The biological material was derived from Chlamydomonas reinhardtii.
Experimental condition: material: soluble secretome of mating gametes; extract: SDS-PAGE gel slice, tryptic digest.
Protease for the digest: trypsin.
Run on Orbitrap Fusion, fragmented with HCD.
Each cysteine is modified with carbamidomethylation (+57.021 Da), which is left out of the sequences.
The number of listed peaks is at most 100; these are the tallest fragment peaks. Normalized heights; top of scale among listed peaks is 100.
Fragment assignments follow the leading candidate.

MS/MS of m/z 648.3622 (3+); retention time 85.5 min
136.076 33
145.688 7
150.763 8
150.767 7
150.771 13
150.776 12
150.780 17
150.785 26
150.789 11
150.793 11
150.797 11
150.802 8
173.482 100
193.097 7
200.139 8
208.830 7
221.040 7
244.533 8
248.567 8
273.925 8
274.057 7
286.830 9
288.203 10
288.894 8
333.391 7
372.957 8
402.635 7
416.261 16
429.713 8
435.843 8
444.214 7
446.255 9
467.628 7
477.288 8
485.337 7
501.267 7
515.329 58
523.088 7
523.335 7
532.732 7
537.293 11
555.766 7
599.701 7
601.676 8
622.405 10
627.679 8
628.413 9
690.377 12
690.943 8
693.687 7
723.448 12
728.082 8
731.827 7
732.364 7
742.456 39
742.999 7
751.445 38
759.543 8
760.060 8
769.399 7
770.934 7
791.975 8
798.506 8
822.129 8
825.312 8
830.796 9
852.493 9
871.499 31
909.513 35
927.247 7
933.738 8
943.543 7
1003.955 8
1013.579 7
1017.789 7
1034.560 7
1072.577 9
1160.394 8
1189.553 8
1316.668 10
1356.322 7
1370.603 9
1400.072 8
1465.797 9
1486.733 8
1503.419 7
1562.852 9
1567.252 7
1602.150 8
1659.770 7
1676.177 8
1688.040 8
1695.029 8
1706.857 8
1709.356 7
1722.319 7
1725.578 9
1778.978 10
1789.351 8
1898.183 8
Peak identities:
y2 288.203
y3 416.261
y4 515.329
y5 628.413
y6 742.456
y7 871.499
y8 1034.560
b5 523.335
b6 622.405
b7 751.445
b8 852.493
b9 909.513
b10 1072.577
y9-H2O++ 537.293
b9-H2O++ 446.255
a7 723.448
Y immonium 136.076
Leading candidate: AVRPVVETGYENIVQIR
ID confidence: near certain
Precursor error: +0.6 ppm; Intensity explained: 31%; Measured neutral mass: 1942.065 Da; Residues the ladder does not order: A1-V5, I16-R17